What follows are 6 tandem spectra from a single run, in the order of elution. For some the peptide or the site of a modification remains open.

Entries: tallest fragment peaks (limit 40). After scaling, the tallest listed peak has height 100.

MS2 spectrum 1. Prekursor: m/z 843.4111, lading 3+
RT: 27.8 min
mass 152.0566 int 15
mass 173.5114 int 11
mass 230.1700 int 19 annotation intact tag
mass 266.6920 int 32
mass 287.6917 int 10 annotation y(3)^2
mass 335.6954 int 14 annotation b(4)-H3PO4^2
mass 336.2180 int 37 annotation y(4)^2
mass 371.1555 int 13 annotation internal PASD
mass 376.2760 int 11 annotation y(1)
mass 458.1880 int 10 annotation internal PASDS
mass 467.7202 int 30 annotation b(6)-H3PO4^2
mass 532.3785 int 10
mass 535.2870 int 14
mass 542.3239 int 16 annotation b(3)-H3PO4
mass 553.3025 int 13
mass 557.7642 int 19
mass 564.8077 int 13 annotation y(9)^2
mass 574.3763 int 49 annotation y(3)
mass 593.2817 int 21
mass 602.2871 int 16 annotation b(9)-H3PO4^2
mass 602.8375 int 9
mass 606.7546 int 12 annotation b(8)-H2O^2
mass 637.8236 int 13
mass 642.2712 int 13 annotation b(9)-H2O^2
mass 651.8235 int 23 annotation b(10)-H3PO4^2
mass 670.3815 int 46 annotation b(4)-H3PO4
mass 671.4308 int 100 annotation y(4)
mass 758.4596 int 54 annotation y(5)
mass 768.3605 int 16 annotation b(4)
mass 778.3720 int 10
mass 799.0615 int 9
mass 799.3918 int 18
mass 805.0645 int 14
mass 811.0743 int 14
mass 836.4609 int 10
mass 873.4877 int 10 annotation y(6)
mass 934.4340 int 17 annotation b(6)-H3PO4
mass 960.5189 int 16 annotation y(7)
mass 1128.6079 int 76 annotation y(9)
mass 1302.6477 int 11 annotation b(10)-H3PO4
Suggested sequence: (+229.16)-RS(+79.97)SQPS(+79.97)PTAVPASDSPPTK(+229.16)
Conf.: 0.50
Could also be: (+229.16)-RSS(+79.97)QPS(+79.97)PTAVPASDSPPTK(+229.16), 0.50
Too few site-determining ions to place the modification firmly.
Neutral mass: 2527.211 Da

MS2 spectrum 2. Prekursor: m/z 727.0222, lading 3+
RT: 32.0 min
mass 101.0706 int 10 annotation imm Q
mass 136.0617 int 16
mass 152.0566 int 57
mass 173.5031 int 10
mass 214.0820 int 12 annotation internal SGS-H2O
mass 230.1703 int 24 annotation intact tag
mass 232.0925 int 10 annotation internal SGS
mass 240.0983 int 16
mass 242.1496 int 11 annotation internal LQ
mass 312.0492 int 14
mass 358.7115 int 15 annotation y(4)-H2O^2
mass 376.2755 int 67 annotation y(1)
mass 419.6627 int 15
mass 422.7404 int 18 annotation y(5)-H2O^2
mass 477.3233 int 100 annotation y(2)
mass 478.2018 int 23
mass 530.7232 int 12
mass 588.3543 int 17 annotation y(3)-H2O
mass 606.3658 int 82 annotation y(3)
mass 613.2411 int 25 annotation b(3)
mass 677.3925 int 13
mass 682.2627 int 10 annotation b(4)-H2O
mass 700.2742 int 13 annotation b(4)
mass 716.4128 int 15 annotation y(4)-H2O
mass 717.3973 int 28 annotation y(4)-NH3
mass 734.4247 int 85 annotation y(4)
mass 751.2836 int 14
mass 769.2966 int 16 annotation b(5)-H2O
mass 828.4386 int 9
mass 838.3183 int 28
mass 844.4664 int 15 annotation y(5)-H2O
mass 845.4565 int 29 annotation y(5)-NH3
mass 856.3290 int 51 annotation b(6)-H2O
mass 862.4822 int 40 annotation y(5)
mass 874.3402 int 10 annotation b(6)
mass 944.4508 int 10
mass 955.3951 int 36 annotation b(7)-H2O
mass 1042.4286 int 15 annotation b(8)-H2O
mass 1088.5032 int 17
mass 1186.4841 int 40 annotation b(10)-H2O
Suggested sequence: (+229.16)-S(+79.97)TDSSSVSGSLQQETK(+229.16)
Conf.: 0.50
Could also be: (+229.16)-ST(+79.97)DSSSVSGSLQQETK(+229.16), 0.45
Too few site-determining ions to place the modification firmly.
Neutral mass: 2178.045 Da

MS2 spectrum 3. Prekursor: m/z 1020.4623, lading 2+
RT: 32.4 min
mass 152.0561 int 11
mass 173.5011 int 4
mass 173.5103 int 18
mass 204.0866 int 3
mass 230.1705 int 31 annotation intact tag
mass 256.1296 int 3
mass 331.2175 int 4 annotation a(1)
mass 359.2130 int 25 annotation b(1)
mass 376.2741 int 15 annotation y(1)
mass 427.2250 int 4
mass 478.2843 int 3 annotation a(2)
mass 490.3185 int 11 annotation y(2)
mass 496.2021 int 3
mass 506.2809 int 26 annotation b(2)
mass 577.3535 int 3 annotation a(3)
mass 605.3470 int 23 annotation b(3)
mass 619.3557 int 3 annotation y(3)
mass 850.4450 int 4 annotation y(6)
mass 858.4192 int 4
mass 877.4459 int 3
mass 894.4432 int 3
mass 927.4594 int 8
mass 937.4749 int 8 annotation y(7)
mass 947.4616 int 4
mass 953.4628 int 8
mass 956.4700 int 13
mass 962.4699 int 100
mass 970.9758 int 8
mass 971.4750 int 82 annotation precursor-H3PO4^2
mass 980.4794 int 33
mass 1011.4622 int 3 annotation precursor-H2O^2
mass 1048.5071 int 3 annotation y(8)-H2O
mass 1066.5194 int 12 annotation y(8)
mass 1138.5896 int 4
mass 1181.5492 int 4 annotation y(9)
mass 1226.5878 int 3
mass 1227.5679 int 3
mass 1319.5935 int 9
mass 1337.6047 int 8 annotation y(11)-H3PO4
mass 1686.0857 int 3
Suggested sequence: (+229.16)-EFVS(+79.97)SDESSSGENK(+229.16)
Conf.: 0.50
Could also be: (+229.16)-EFVSS(+79.97)DESSSGENK(+229.16), 0.45
Too few site-determining ions to place the modification firmly.
Neutral mass: 2038.910 Da

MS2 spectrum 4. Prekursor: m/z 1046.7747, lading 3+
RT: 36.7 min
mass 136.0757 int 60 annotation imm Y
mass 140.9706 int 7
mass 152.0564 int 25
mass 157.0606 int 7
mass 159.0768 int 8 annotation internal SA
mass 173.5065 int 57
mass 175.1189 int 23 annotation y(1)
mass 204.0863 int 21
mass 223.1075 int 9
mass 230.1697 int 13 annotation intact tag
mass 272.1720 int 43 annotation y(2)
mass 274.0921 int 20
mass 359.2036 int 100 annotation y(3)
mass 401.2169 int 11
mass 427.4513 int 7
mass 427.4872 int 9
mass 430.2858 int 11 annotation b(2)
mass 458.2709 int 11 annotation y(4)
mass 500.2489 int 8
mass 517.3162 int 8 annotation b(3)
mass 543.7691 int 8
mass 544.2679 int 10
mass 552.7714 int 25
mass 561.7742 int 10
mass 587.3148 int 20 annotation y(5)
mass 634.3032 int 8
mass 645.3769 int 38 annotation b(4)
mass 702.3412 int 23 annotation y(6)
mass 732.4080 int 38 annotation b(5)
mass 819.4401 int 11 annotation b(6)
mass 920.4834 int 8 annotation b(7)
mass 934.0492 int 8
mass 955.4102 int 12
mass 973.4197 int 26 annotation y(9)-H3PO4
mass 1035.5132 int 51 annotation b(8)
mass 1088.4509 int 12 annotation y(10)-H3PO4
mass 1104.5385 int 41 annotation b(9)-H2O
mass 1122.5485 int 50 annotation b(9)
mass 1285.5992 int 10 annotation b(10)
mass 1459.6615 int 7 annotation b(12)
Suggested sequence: (+229.16)-SISQSSTDSYSSAASYTDSS(+79.97)DDEVSPR
Conf.: 0.55
Could also be: (+229.16)-SISQSSTDSYSSAASYTDS(+79.97)SDDEVSPR, 0.45
Too few site-determining ions to place the modification firmly.
Neutral mass: 3137.302 Da

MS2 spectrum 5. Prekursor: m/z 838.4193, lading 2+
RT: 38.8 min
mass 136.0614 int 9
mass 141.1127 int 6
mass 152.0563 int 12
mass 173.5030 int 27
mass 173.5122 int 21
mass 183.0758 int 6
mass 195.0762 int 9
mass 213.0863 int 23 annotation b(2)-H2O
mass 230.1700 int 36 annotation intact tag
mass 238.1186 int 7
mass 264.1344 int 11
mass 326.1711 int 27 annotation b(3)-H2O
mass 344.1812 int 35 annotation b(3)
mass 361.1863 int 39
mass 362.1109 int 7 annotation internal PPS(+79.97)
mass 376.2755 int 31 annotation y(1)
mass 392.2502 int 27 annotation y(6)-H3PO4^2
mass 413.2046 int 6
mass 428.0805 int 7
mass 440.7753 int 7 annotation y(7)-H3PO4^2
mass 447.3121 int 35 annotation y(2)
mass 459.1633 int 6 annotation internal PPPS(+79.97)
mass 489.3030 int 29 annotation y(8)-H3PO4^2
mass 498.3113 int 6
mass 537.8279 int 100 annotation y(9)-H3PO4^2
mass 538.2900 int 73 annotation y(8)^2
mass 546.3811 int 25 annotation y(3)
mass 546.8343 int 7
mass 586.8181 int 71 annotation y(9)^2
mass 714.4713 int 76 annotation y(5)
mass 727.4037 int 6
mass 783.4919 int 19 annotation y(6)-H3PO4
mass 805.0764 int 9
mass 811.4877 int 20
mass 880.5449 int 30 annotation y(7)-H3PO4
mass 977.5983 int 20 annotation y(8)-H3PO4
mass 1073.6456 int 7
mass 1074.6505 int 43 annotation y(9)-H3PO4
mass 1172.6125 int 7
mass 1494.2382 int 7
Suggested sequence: (+42.01)-STLC(+57.02)PPPS(+79.97)PAVAK(+229.16)
Conf.: 0.99
Calculated mass: 1674.8255 Da
Precursor error: -0.9 ppm
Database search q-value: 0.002
Neutral mass: 1674.824 Da
Order taken from the database: S1-L3, P6-S8, P9-A10

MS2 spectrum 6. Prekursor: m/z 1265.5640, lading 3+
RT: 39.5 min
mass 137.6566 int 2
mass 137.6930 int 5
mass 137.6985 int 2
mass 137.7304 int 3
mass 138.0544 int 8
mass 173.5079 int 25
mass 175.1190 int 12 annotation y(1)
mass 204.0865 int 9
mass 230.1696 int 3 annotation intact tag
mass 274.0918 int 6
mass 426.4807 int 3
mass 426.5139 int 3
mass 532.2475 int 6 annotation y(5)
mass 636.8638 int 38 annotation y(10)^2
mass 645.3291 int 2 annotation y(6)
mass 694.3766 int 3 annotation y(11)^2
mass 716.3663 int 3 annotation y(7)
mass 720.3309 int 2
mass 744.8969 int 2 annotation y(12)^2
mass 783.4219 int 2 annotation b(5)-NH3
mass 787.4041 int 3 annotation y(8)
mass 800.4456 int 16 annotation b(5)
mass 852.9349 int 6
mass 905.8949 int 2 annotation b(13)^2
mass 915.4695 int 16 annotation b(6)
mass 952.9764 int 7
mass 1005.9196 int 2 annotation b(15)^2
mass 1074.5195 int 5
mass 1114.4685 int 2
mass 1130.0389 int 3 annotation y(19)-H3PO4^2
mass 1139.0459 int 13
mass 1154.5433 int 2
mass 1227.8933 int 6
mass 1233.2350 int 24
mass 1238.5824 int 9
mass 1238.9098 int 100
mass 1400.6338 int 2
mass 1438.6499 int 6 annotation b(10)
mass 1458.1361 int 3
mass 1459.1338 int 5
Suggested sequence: (+229.16)-LRGEDDYNMDENEAES(+79.97)ETDK(+229.16)QAALAGNDR
Conf.: 0.70
Could also be: (+229.16)-LRGEDDYNMDENEAESET(+79.97)DK(+229.16)QAALAGNDR, 0.10; (+229.16)-LRGEDDY(+79.97)NMDENEAESETDK(+229.16)QAALAGNDR, 0.10
Too few site-determining ions to place the modification firmly.
Neutral mass: 3793.670 Da

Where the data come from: Species sampled: Homo sapiens. Peptides were produced with trypsin as the protease. Instrument: LTQ Orbitrap; fragmentation: HCD.